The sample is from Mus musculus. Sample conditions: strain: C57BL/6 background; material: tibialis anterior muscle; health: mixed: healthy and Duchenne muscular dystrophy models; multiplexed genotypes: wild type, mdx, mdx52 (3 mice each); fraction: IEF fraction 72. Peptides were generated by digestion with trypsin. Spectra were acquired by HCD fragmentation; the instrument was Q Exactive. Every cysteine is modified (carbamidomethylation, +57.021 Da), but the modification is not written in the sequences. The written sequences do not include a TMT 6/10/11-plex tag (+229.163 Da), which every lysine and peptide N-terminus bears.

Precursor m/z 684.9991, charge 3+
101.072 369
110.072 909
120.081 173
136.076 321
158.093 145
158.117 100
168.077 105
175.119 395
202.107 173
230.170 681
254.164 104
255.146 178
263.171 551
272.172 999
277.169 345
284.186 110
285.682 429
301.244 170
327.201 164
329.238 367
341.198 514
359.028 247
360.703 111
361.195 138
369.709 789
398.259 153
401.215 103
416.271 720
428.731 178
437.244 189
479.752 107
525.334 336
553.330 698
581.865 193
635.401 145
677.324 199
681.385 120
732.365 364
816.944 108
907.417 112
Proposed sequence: VSHQGYGSTTEFEEPR
ID confidence: 0.99
Lower-ranked matches: none close
Chemical formula: C86[13C]4H134N23[15N]O31
Error: +0.2 ppm
Intensity explained: 75%
Bonds covered: 11 of 15
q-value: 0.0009
From protein: Alpha-2-macroglobulin receptor-associated protein (Lrpap1, P55302)
Position in protein: 244-259
Measured neutral mass: 2051.975 Da
Fragment ions: {"175.12": "y1", "272.17": "y2", "401.22": "y3", "677.32": "y5", "907.42": "y7", "329.24": "b1", "416.27": "b2", "553.33": "b3", "277.17": "b3(2+)", "681.39": "b4", "341.20": "b4(2+)", "369.71": "b5(2+)", "479.75": "b7(2+)", "158.09": "y1-17", "254.16": "y2-18", "255.15": "y2-17", "398.26": "b2-18", "360.70": "b5-18(2+)", "361.20": "b5-17(2+)", "301.24": "a1", "525.33": "a3", "101.07": "imm Q", "110.07": "imm H", "120.08": "imm F", "136.08": "imm Y", "230.17": "intact tag"}